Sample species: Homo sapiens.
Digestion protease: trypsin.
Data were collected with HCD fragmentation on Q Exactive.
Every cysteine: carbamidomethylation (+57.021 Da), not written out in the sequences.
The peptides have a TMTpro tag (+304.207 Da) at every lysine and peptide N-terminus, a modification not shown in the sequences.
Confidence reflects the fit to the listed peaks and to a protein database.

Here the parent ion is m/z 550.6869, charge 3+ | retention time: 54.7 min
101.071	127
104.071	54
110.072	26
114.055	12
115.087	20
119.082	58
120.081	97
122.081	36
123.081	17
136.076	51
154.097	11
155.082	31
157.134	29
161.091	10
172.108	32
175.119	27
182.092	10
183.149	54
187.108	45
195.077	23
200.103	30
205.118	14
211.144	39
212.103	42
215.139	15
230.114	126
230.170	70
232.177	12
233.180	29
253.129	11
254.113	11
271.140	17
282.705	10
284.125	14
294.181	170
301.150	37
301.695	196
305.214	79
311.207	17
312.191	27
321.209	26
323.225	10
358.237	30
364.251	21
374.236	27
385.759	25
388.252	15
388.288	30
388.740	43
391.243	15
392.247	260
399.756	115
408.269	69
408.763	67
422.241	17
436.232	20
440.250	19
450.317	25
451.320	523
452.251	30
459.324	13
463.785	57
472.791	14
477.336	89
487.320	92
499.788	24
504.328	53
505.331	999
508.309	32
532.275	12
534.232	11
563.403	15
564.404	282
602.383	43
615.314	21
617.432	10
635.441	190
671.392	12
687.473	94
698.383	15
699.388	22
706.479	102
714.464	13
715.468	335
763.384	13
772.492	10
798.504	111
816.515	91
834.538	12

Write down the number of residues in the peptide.
A total of 10 residues.

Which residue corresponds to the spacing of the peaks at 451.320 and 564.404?
Here the gap is 113.084, a match for leucine or isoleucine (L/I) with its residue mass of 113.084.

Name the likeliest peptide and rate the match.
SLPLTQAALK
Probability correct: 99%

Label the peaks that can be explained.
451.32 (y1); 564.40 (y2); 282.71 (y2 2+); 635.44 (y3); 706.48 (y4); 834.54 (y5); 392.25 (b1); 505.33 (b2); 602.38 (b3); 715.47 (b4); 816.52 (b5); 617.43 (y3-H2O); 487.32 (b2-H2O); 798.50 (b5-H2O); 364.25 (a1); 477.34 (a2); 687.47 (a4); 172.11 (internal QA-CO); 183.15 (internal LP-CO); 200.10 (internal QA); 211.14 (internal LP); 212.10 (internal TQ-H2O); 215.14 (internal LT); 230.11 (internal TQ); 271.14 (internal QAA); 294.18 (internal PLT-H2O); 301.15 (internal TQA); 312.19 (internal PLT); 440.25 (internal PLTQ); 101.07 (immonium Q); 305.21 (intact tag)

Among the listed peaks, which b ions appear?
b1, b2, b3, b4 and b5.

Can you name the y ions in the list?
y1, y2, y3, y4 and y5.

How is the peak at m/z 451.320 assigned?
Peak m/z 451.320 -> y1: the last residue (K), charge 1+.